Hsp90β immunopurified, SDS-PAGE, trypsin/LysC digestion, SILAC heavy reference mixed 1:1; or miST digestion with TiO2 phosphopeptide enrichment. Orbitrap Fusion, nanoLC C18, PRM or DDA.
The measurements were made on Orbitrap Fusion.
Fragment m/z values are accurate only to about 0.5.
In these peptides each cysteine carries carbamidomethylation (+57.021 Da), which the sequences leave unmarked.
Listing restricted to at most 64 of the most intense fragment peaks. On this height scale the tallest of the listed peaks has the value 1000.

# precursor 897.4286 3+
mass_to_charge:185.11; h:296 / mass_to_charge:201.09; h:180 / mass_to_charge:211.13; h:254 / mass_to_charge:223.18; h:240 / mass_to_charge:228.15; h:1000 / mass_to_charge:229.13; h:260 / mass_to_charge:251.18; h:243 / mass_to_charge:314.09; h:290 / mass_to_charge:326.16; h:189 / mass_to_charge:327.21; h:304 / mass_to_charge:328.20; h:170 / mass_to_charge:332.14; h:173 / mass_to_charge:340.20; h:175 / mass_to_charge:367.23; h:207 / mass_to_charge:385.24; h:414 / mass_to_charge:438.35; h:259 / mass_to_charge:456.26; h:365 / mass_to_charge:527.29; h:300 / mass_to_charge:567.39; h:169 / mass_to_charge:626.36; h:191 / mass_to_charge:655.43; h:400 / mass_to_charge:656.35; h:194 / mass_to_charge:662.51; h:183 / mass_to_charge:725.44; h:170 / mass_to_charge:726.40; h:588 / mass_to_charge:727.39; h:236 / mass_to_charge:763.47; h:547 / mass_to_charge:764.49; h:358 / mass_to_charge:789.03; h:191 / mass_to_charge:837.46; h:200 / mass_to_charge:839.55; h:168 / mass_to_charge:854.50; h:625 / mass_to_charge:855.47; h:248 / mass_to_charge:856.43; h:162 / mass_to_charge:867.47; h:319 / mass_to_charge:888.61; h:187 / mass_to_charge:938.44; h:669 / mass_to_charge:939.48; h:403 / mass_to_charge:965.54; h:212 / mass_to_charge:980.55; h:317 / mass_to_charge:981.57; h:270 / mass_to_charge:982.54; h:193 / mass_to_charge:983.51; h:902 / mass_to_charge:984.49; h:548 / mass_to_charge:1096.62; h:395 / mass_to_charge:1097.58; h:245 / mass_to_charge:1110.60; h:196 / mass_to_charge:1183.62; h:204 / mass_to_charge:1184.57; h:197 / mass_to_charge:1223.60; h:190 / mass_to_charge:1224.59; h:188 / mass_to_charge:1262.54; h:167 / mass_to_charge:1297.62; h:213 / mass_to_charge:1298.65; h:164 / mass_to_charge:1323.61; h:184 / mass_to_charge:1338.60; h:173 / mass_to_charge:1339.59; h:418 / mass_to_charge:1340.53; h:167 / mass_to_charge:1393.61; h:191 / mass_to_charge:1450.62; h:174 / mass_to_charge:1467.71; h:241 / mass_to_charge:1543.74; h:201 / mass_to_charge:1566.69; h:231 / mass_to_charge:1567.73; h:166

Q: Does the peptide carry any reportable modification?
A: Yes, this peptide has a heavy SILAC label on R26.

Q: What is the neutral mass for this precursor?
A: 2689.264 Da, which is the difference m/z − 1.00728 multiplied by 3.

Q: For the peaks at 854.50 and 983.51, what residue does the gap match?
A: The gap equals 129.01 and corresponds to glutamate (E), which has a residue mass of 129.04.

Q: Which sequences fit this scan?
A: MAEIGEHVAPSEAANSLEQAQAAAER(+10)
Probability: 99%
Lower-ranked matches: -

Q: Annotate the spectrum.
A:
  185.11 y1
  223.18 b4 2+
  314.09 b3-H2O or y2
  332.14 b3
  367.23 y3-H2O
  385.24 y3
  438.35 y4-H2O
  456.26 y4
  527.29 y5
  626.36 b12 2+
  655.43 y6
  656.35 y6 isotope
  726.40 y7
  727.39 y7 isotope
  789.03 b16-H2O 2+
  837.46 y8-NH3
  854.50 y8
  855.47 y8 isotope
  867.47 b8
  938.44 b9
  939.48 b9 isotope
  965.54 y9-H2O
  983.51 y9
  984.49 y9 isotope
  1096.62 y10
  1097.58 y10 isotope
  1183.62 y11
  1223.60 a12
  1297.62 y12
  1298.65 y12 isotope
  1393.61 b14